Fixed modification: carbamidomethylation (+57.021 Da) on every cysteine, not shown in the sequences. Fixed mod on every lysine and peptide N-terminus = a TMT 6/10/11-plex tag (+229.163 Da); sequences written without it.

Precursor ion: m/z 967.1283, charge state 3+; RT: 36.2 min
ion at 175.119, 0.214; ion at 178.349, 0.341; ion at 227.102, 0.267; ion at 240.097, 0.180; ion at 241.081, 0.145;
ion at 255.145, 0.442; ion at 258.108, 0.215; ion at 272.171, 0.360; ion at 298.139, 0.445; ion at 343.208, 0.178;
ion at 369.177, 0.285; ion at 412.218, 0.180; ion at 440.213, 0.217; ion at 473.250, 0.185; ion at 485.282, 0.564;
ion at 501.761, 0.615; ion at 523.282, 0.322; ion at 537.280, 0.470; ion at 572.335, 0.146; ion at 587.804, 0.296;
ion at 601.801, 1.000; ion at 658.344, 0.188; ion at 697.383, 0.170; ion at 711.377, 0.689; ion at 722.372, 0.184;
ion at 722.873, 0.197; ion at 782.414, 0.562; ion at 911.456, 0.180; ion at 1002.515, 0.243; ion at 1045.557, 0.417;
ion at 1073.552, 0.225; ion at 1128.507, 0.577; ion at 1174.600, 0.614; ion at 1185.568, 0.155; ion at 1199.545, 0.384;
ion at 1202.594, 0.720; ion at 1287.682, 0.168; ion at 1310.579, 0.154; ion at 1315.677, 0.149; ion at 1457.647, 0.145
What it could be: {"RGEAASGSGAELQEQAGCEAPEAAAPR": "99%"}
Modifications: only the fixed ones | Molecular formula: C114[13C]4H192N37[15N]O45S | Mass error: -3.4 ppm | Explained intensity: 89% | Measured neutral mass: 2898.363 Da | Residues whose order the peaks leave open: R1-E3, A4-S8, E14-Q15, G17-C18, P21-E22
Labelled peaks: {"b11++": 601.801, "b11": 1202.594, "y7": 711.377, "b9++": 501.761, "a11": 1174.600, "y11": 1128.507, "y5": 485.282, "y8": 782.414, "b10++": 537.280, "EAP internal": 298.139, "y2-NH3": 255.145, "a10": 1045.557, "y12": 1199.545, "y2": 272.171, "APEA internal": 369.177, "PE internal": 227.102, "b9": 1002.515, "b10": 1073.552, "PEAAA internal": 440.213, "QE internal": 258.108, "y1": 175.119, "b13++ iso1": 722.873, "b12++": 658.344, "b8++": 473.250, "b13++": 722.372, "y9": 911.456, "QE-H2O internal": 240.097, "y3": 343.208, "b5-NH3": 697.383, "a12": 1287.682, "b11-NH3": 1185.568, "y13-NH3": 1310.579, "b12": 1315.677, "b3": 572.335}

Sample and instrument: Species in the dataset: Homo sapiens and Mus musculus. The sample: material: patient-derived xenograft tumor; clinical group: ER-positive breast cancer; fraction: 04. For digestion, trypsin was used. The instrument in this experiment was LTQ Orbitrap; ions were fragmented by HCD.